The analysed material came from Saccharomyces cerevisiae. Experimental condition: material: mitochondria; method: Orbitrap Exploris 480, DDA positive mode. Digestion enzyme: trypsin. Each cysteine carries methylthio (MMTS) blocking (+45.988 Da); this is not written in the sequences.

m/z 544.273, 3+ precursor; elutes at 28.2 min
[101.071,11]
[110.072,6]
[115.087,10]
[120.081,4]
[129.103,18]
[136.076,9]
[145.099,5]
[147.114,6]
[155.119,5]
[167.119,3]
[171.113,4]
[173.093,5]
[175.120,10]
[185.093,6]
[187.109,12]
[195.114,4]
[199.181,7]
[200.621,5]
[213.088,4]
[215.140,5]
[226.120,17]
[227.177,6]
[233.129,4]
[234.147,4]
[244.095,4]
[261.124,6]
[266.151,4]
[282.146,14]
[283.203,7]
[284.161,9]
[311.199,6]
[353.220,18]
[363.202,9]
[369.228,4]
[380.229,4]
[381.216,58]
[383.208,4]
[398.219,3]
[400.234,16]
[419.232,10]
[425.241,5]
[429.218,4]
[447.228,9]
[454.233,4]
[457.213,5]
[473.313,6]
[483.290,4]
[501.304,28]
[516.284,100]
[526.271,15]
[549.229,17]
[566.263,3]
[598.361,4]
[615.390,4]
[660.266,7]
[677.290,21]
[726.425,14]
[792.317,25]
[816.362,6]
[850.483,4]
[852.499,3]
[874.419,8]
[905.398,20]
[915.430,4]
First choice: KISTAPQLDQCPQR
Confidence in the match: firm, 99%
Other possibilities: none in contention
Cleavages seen: 8 of 13 | Organism: Saccharomyces cerevisiae | Neutral mass: 1629.797 Da
What each peak is:
mz,ion
175.120,y1
400.234,y3
200.621,y3++
549.229,y4
677.290,y5
792.317,y6
905.398,y7
501.304,b5
598.361,b6
726.425,b7
383.208,y3-NH3
660.266,y5-NH3
483.290,b5-H2O
473.313,a5
454.233,int PQLD
101.071,imm Q